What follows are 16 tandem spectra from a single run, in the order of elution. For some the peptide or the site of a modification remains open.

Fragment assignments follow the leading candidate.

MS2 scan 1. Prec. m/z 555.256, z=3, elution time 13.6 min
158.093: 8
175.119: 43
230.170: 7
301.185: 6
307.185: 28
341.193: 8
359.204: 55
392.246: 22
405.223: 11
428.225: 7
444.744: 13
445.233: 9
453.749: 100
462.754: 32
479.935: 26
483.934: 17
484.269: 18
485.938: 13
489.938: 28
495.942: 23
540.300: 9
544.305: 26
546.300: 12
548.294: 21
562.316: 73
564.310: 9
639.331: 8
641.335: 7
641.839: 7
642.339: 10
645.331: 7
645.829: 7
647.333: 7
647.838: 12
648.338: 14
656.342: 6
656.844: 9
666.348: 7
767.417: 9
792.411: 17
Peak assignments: 175.119 y1 +R, 392.246 b1 +(tmtpro)-S, 405.223 b5^2+, 158.093 y1-NH3, 548.294 b3-H2O, 792.411 b5-NH3
Best match: (tmtpro)-SSSSRSSSNHS(ph)R via the M+1 peak - unlikely; alternatively (tmtpro)-SSSSRSSS(ph)NHSR via the M+1 peak - unlikely; alternatively (tmtpro)-SSSSRS(ph)SSNHSR via the M+1 peak - unlikely; alternatively (tmtpro)-SSSSRSS(ph)SNHSR via the M+1 peak - unlikely
The peaks do not settle the modification site.

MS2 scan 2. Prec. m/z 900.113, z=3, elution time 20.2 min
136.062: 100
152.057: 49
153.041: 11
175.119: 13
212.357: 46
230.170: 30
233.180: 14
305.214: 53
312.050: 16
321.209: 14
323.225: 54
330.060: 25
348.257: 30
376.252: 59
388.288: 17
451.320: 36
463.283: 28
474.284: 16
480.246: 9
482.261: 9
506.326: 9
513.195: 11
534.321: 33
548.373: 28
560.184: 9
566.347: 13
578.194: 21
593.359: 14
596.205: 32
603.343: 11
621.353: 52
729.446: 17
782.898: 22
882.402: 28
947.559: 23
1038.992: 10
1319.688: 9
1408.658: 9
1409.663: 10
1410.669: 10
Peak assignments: 451.320 y1 +K(tmtpro), 566.347 y2 +D, 947.559 y5 +PQR, 474.284 y5^2+, 1319.688 y9, 782.898 y12^2+ +SGT, 1038.992 y17^2+, 376.252 b1 +(tmtpro)-A, 463.283 b2 +S, 534.321 b3 +A, 621.353 b4 +S, 603.343 b4-H2O, 348.257 a1, 506.326 a3, 593.359 a4, 513.195 int PGEND, 305.214 intact tag
Best match: (tmtpro)-ASASPGENDSGTGGEEPQRDK(tmtpro) via the M+1 peak - probable
Molecular formula: C97[13C]14H179N29[15N]4O44 | Calculated monoisotopic mass: 2696.3135 Da | Explained intensity: 43% | Stretches of unproven order: P5-D9, S10-T12, G13-E16, P17-R19

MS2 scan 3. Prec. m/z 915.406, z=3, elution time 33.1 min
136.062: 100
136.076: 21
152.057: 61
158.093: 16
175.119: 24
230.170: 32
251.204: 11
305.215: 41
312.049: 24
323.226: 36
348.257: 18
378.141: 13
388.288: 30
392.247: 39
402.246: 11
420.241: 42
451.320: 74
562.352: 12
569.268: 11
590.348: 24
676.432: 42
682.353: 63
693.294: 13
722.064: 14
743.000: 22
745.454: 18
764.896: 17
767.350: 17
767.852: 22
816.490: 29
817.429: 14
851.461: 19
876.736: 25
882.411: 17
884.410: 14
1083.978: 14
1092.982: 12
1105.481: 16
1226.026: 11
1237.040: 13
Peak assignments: 175.119 y1 +R, 569.268 y5, 682.353 y6 +L, 884.410 y8 +SD, 420.241 b1 +(tmtpro)-D, 158.093 y1-NH3, 767.350 y14-H3PO4^2+, 392.247 a1, 882.411 prec-H3PO4^3+, 136.076 immonium Y, 305.215 intact tag, 767.852 y14-H3PO4^2+ M+1
Best match: (tmtpro)-DGYGGSRDS(ph)YSSSRSDLYSSGR via the M+1 peak - unlikely; alternatively (tmtpro)-DGYGGSRDSYSSS(ph)RSDLYSSGR via the M+1 peak - unlikely; alternatively (tmtpro)-DGYGGSRDSYSS(ph)SRSDLYSSGR via the M+1 peak - unlikely; alternatively (tmtpro)-DGYGGSRDSYS(ph)SSRSDLYSSGR via the M+1 peak - unlikely
The peaks do not settle the modification site.

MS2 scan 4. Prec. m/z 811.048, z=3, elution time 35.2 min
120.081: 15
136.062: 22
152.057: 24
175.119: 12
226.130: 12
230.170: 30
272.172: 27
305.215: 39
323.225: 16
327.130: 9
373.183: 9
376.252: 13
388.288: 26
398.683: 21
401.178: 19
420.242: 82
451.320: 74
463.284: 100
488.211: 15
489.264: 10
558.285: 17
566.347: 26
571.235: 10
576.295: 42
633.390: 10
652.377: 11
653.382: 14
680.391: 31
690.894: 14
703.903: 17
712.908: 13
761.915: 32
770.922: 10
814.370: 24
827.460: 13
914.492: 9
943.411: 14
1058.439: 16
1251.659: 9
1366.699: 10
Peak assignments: 451.320 y1 +K(tmtpro), 566.347 y2 +D, 680.391 y3 +N, 827.460 y4 +F, 914.492 y5 +S, 420.242 b1 +(tmtpro)-D, 571.235 b2 +C(triox), 814.370 b4 +SR, 943.411 b5 +E, 1058.439 b6 +D, 398.683 b4-H2O^2+, 373.183 int SRE, 401.178 int RED, 488.211 int SRED, 120.081 immonium F, 305.215 intact tag
Best match: (tmtpro)-DC(triox)SREDTQETSFNDK(tmtpro) - probable
Molecular formula: C85[13C]14H157N23[15N]4O41S | Calculated monoisotopic mass: 2430.1102 Da | Explained intensity: 46% | Stretches of unproven order: S3-R4, T7-T10

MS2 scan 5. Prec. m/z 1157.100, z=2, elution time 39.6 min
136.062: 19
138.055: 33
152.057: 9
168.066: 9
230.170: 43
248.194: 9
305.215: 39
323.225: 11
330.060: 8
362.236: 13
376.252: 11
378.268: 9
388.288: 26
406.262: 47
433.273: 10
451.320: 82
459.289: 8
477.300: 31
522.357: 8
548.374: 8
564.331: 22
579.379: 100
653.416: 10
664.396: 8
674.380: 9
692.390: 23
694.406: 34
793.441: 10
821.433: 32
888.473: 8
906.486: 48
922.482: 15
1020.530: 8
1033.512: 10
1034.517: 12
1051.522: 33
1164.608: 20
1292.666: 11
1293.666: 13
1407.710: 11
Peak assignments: 451.320 y1 +K(tmtpro), 522.357 y2 +A, 579.379 y3 +G, 694.406 y4 +D, 906.486 y6 +PD, 1020.530 y7 +N, 406.262 b1 +(tmtpro)-T, 477.300 b2 +A, 564.331 b3 +S, 692.390 b4 +Q, 821.433 b5 +E, 922.482 b6 +T, 1051.522 b7 +E, 1164.608 b8 +L, 1292.666 b9 +Q, 888.473 y6-H2O, 459.289 b2-H2O, 674.380 b4-H2O, 1033.512 b7-H2O, 378.268 a1, 664.396 a4, 793.441 a5, 305.215 intact tag, 1034.517 b7-H2O M+1, 1293.666 b9 M+1
Best match: (tmtpro)-TASQETELQNPDDGAK(tmtpro) via the M+1 peak - confident
Molecular formula: C84[13C]14H160N22[15N]4O37 | Calculated monoisotopic mass: 2311.1789 Da | Explained intensity: 74% | Stretches of unproven order: P11-D12

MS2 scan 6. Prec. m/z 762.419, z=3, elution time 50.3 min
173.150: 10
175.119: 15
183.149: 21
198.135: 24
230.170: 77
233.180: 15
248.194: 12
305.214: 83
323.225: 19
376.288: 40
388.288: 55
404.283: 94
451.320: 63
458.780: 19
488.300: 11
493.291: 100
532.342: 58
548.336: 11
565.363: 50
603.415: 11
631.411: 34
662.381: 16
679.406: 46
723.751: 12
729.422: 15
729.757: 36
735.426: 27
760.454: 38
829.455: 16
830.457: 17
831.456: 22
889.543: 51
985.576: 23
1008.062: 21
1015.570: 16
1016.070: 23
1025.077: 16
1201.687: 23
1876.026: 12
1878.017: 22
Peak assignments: 451.320 y1 +K(tmtpro), 565.363 y2 +N, 679.406 y3 +N, 889.543 y5 +PL, 1201.687 y9, 404.283 b1 +(tmtpro)-V, 532.342 b2 +Q, 631.411 b3 +V, 760.454 b4 +E, 458.780 b5^2+ +R, 548.336 y2-NH3, 662.381 y3-NH3, 985.576 b6-H3PO4, 493.291 b6-H3PO4^2+, 376.288 a1, 603.415 a3, 729.422 prec-H3PO4^3+, 305.214 intact tag, 729.757 prec-H3PO4^3+ M+1
Best match: (tmtpro)-VQVERS(ph)PGGTPLNNK(tmtpro) via the M+1 peak - confident
Molecular formula: C83[13C]14H165N24[15N]4O32P | Calculated monoisotopic mass: 2283.2233 Da | Explained intensity: 64% | Stretches of unproven order: P7-T10, P11-L12

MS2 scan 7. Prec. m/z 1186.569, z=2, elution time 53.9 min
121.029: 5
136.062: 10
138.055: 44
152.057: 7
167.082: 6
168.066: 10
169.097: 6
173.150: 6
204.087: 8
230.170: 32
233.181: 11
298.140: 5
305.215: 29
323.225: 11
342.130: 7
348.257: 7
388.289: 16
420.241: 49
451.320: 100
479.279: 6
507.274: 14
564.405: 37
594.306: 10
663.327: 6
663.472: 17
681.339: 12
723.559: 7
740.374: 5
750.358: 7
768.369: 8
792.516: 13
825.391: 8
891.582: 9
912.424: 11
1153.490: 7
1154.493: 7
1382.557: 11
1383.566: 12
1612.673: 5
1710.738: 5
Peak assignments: 451.320 y1 +K(tmtpro), 564.405 y2 +I, 663.472 y3 +V, 792.516 y4 +E, 891.582 y5 +V, 420.241 b1 +(tmtpro)-D, 507.274 b2 +S, 594.306 b3 +S, 681.339 b4 +S, 768.369 b5 +S, 825.391 b6 +G, 912.424 b7 +S, 663.327 b4-H2O, 750.358 b5-H2O, 1153.490 b10-H3PO4, 1382.557 b12-H3PO4, 479.279 a2, 740.374 a5, 305.215 intact tag, 1154.493 b10-H3PO4 M+1, 1383.566 b12-H3PO4 M+1
Best match: (tmtpro)-DSSSSGSGS(ph)DNDVEVIK(tmtpro) via the M+1 peak - probable
Molecular formula: C81[13C]14H158N21[15N]4O42P | Calculated monoisotopic mass: 2370.1085 Da | Explained intensity: 64% | Stretches of unproven order: G8-D12

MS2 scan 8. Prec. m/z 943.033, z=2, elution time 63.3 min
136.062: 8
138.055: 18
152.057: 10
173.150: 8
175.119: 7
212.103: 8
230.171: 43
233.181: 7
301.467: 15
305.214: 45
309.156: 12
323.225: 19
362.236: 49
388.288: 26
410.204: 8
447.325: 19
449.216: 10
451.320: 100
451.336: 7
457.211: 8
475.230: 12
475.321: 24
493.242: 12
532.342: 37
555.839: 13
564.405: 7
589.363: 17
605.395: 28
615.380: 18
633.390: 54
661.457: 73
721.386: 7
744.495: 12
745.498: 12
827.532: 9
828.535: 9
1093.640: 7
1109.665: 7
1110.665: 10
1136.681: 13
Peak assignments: 451.320 y1 +K(tmtpro), 564.405 y2 +I, 661.457 y3 +P, 362.236 b1 +(tmtpro)-G, 475.321 b2 +I, 532.342 b3 +G, 633.390 b4 +T, 744.495 y4-H3PO4, 615.380 b4-H2O, 447.325 a2, 605.395 a4, 212.103 int PN, 309.156 int PPN, 410.204 int TPPN, 305.214 intact tag, 745.498 y4-H3PO4 M+1
Best match: (tmtpro)-GIGTPPNTT(ph)PIK(tmtpro) via the M+1 peak - probable; alternatively (tmtpro)-GIGTPPNT(ph)TPIK(tmtpro) via the M+1 peak - unlikely
The peaks do not settle the modification site.
Molecular formula: C69[13C]14H141N16[15N]4O26P | Calculated monoisotopic mass: 1883.0415 Da | Explained intensity: 63% | Stretches of unproven order: P5-T9

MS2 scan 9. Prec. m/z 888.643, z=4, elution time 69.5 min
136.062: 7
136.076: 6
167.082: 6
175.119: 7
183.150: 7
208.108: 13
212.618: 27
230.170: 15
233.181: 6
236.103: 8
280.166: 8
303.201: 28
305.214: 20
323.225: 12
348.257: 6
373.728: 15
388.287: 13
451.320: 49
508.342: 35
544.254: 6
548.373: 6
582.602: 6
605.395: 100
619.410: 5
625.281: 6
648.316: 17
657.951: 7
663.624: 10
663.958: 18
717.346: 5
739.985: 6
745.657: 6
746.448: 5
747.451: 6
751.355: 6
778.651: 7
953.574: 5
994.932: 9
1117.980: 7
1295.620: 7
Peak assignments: 451.320 y1 +K(tmtpro), 508.342 y2 +G, 605.395 y3 +P, 303.201 y3^2+, 746.448 b4, 373.728 b4^2+, 1295.620 b9, 648.316 b9^2+, 751.355 b11-H3PO4^2+, 994.932 b15-H3PO4^2+, 136.076 immonium Y, 305.214 intact tag, 747.451 b4 M+1
Best match: (tmtpro)-GRLDSSEMDHS(ph)ENEDYTMSS(ph)PLPGK(tmtpro) via the M+1 peak - possible; alternatively (tmtpro)-GRLDSSEMDHS(ph)ENEDYTMS(ph)SPLPGK(tmtpro) via the M+1 peak - unlikely; alternatively (tmtpro)-GRLDSSEMDHS(ph)ENEDYT(ph)MSSPLPGK(tmtpro) via the M+1 peak - unlikely; alternatively (tmtpro)-GRLDSSEMDHS(ph)ENEDY(ph)TMSSPLPGK(tmtpro) via the M+1 peak - unlikely
The peaks do not settle the modification site.

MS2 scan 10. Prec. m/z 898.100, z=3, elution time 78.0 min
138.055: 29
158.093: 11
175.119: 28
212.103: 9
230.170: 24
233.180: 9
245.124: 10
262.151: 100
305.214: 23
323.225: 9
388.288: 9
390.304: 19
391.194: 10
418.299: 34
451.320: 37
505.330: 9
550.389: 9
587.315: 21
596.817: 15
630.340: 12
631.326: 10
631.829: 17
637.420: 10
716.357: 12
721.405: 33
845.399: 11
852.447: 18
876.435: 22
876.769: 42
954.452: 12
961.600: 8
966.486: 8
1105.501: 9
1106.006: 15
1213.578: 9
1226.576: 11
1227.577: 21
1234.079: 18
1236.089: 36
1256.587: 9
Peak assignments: 175.119 y1 +R, 262.151 y2 +S, 391.194 y3 +E, 418.299 b1 +(tmtpro)-L, 505.330 b2 +S, 721.405 b4 +SE, 852.447 b5 +M, 966.486 b6 +N, 158.093 y1-NH3, 245.124 y2-NH3, 587.315 y5-CH4SO, 716.357 y6-CH4SO, 845.399 y7-CH4SO, 390.304 a1, 876.435 prec-CH4SO^3+, 305.214 intact tag, 876.769 prec-CH4SO^3+ M+1
Best match: (tmtpro)-LSSEMNTSTVNSAREELM(ox)ESR via the M+1 peak - likely; alternatively (tmtpro)-LSSEMNTSTVN(deam)SAREELM(ox)ESR - unlikely
Either deamidation, or the instrument picked a heavier isotope.

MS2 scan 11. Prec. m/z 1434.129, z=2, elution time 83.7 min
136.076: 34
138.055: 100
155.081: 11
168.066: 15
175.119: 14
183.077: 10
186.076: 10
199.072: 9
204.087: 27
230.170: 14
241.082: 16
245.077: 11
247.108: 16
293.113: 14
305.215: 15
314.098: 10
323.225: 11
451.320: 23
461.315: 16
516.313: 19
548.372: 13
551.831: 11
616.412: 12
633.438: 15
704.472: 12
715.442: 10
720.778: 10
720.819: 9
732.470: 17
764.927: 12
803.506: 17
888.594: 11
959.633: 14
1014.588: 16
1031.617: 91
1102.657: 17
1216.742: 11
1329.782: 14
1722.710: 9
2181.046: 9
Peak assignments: 461.315 b1 +(tmtpro)-R, 732.470 b4 +SLA, 803.506 b5 +A, 1031.617 b7 +LD, 1102.657 b8 +A, 1329.782 b10 +LN, 715.442 b4-NH3, 1014.588 b7-NH3, 633.438 a3, 704.472 a4, 136.076 immonium Y, 305.215 intact tag
Best match: (tmtpro)-RSLAALDALNTDDENDEEEY(ph)EA - possible; alternatively (tmtpro)-RSLAALDALNT(ph)DDENDEEEYEA - possible
The peaks do not settle the modification site.

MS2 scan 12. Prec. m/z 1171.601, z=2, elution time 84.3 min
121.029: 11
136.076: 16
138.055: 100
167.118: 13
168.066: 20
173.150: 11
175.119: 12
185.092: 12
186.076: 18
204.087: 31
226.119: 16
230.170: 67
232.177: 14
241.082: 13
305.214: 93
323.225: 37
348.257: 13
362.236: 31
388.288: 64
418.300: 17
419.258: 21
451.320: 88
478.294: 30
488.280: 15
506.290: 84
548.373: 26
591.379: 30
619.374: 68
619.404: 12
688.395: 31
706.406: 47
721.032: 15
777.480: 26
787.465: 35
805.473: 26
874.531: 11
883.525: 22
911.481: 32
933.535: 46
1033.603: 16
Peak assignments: 362.236 b1 +(tmtpro)-G, 419.258 b2 +G, 506.290 b3 +S, 619.374 b4 +I, 706.406 b5 +S, 805.473 b6 +V, 933.535 b7 +Q, 911.481 y5-H3PO4, 488.280 b3-H2O, 688.395 b5-H2O, 787.465 b6-H2O, 478.294 a3, 591.379 a4, 777.480 a6, 305.214 intact tag
Best match: (tmtpro)-GGSISVQVNSVK(tmtpro)FDS(ph)E via the M+1 peak - likely; alternatively (tmtpro)-GGSISVQVNS(ph)VK(tmtpro)FDSE via the M+1 peak - unlikely
The peaks do not settle the modification site.

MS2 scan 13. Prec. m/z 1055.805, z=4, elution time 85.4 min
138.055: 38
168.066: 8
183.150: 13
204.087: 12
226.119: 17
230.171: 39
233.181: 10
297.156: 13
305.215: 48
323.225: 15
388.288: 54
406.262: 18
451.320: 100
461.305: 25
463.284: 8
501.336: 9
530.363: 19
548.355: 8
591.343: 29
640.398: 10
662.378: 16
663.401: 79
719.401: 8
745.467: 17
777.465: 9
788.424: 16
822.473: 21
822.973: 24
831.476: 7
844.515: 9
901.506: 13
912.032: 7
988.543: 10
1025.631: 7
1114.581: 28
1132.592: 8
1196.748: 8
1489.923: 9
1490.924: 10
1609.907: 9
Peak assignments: 451.320 y1 +K(tmtpro), 663.401 y3 +PD, 548.355 y4^2+ +K(tmtpro), 1196.748 y5 +T, 777.465 y8^2+ +PIM(ox), 912.032 y11^2+ +APT, 406.262 b1 +(tmtpro)-T, 463.284 b2 +G, 591.343 b3 +Q, 662.378 b4 +A, 719.401 b5 +G, 1489.923 y8-CH4SO, 745.467 y8-CH4SO^2+, 788.424 b6-H3PO4, 901.506 b7-H3PO4, 988.543 b8-H3PO4, 1132.592 b10-H3PO4, 831.476 b12-H3PO4^2+, 226.119 int PQ, 297.156 int PQA, 530.363 int PK(tmtpro), 305.215 intact tag, 1490.924 y8-CH4SO M+1
Best match: (tmtpro)-TGQAGS(ph)LSGSPK(tmtpro)PFS(ph)PQAPTPIM(ox)TK(tmtpro)PDK(tmtpro) via the M+2 peak - possible; alternatively (tmtpro)-TGQAGSLSGS(ph)PK(tmtpro)PFS(ph)PQAPTPIM(ox)TK(tmtpro)PDK(tmtpro) via the M+2 peak - unlikely; alternatively (tmtpro)-TGQAGSLS(ph)GSPK(tmtpro)PFS(ph)PQAPTPIM(ox)TK(tmtpro)PDK(tmtpro) via the M+2 peak - unlikely
The peaks do not settle the modification site.

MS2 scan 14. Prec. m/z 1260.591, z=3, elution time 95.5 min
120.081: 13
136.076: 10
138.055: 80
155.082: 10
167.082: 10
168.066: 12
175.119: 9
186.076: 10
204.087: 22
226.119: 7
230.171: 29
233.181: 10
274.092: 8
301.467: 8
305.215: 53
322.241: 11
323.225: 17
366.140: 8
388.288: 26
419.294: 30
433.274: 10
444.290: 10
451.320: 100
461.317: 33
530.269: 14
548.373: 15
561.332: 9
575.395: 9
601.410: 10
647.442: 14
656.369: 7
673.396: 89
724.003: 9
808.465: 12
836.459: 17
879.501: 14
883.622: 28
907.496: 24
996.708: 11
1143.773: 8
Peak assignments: 451.320 y1 +K(tmtpro), 883.622 y2 +K(tmtpro), 996.708 y3 +I, 1143.773 y4 +F, 461.317 b1 +(tmtpro)-R, 673.396 b3 +PD, 836.459 b4 +Y, 907.496 b5 +A, 656.369 b3-NH3, 808.465 a4, 879.501 a5, 120.081 immonium F, 136.076 immonium Y, 305.215 intact tag
Best match: (tmtpro)-RPDYAPM(ox)ES(ph)S(ph)DEEDEEFQFIK(tmtpro)K(tmtpro) via the M+1 peak - likely; alternatively (tmtpro)-RPDYAP(ox)MES(ph)S(ph)DEEDEEFQFIK(tmtpro)K(tmtpro) via the M+1 peak - unlikely
The peaks do not settle the modification site.

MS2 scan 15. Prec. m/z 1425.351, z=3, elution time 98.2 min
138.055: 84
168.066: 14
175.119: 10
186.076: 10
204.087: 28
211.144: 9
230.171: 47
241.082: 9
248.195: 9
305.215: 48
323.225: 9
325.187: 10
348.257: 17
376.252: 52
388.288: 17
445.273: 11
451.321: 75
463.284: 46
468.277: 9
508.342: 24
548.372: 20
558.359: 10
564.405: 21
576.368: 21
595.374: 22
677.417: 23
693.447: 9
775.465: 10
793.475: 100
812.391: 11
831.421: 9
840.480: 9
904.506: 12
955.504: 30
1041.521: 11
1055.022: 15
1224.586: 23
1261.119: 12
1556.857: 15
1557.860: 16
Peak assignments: 451.321 y1 +K(tmtpro), 508.342 y2 +G, 595.374 y3 +S, 793.475 y5 +PT, 376.252 b1 +(tmtpro)-A, 463.284 b2 +S, 576.368 b3 +I, 677.417 b4 +T, 840.480 b5 +Y, 955.504 b6 +D, 775.465 y5-H2O, 904.506 y6-NH3, 1556.857 y12-H3PO4, 445.273 b2-H2O, 558.359 b3-H2O, 1055.022 b16-H3PO4^2+, 1261.119 b20-H3PO4^2+, 348.257 a1, 548.372 a3, 211.144 int PL, 325.187 int PLN, 305.215 intact tag, 1557.860 y12-H3PO4 M+1
Best match: (tmtpro)-ASITYDLNDNS(ph)LERTEVPTDPLNS(ph)LEQPTSGK(tmtpro) via the M+1 peak - possible; alternatively (tmtpro)-ASITYDLNDNSLERT(ph)EVPTDPLNS(ph)LEQPTSGK(tmtpro) via the M+1 peak - unlikely
The peaks do not settle the modification site.

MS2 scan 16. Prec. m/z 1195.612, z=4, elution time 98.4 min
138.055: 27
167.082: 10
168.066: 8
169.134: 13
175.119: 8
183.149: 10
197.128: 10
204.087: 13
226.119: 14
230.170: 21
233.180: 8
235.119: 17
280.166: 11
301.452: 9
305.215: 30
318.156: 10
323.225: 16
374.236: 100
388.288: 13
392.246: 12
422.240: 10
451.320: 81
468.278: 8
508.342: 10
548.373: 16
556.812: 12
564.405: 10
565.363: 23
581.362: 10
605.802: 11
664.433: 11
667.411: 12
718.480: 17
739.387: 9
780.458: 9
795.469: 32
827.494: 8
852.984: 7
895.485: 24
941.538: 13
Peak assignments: 451.320 y1 +K(tmtpro), 565.363 y2 +N, 664.433 y3 +V, 827.494 y4 +Y, 941.538 y5 +N, 667.411 b4-H3PO4, 795.469 b5-H3PO4, 605.802 b8-H3PO4^2+, 422.240 int PPVQ, 305.215 intact tag
Best match: (tmtpro)-S(ph)PPVQPHT(ph)PVTISLGTAPSLQNNQPVEFNHAINYVNK(tmtpro) via the M+2 peak - possible

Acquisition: Sample organism: Mus musculus. Conditions of this sample: run type: fraction series; material: leukemia cells from xenograft; health: CRLF2-rearranged Ph-like B-cell acute lymphoblastic leukemia; treatment: ruxolitinib in vivo; extract: TiO2 phosphopeptide enrichment; mixed channels: ruxolitinib 0, 3, 7, 28, 56 days in two xenograft models; fraction: 13. Digestion of the proteins employed trypsin. The spectra come from Q Exactive HF, and fragmentation was by HCD.